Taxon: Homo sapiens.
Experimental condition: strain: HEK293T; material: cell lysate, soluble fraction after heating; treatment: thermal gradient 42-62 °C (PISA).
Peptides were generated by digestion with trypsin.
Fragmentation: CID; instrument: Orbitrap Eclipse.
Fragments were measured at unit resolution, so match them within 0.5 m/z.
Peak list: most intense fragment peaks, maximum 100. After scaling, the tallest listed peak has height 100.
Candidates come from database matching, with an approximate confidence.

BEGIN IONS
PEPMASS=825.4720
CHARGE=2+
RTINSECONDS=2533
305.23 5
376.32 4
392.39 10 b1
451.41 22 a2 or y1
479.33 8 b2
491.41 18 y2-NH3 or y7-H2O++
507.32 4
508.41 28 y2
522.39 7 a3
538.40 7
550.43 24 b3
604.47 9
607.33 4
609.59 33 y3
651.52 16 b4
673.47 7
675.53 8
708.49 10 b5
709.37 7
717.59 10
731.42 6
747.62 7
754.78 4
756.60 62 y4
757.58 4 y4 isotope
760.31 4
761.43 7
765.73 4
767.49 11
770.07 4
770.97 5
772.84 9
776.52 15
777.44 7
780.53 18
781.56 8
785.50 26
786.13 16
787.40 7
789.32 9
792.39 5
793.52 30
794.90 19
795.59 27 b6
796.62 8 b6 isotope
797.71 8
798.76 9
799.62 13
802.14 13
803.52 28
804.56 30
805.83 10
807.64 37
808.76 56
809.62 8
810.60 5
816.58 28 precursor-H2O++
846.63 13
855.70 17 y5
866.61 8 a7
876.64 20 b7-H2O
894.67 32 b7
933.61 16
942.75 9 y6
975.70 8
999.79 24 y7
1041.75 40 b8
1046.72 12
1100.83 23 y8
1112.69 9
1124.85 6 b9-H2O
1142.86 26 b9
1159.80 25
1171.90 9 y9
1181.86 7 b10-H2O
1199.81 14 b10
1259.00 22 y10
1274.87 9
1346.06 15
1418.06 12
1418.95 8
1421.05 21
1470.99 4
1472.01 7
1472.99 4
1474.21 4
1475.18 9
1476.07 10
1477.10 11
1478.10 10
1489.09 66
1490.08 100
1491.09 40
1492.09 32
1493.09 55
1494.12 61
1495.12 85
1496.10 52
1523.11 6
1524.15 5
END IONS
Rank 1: [+304.2071]-SSATGSVFTGK[+304.2071] 0.99
Modifications: a TMTpro tag on the N-terminus and a TMTpro tag on K11
Theoretical neutral mass: 1648.9281 Da
Error: +0.8 ppm
Intensity explained: 32%
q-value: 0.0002
Protein's organism: Homo sapiens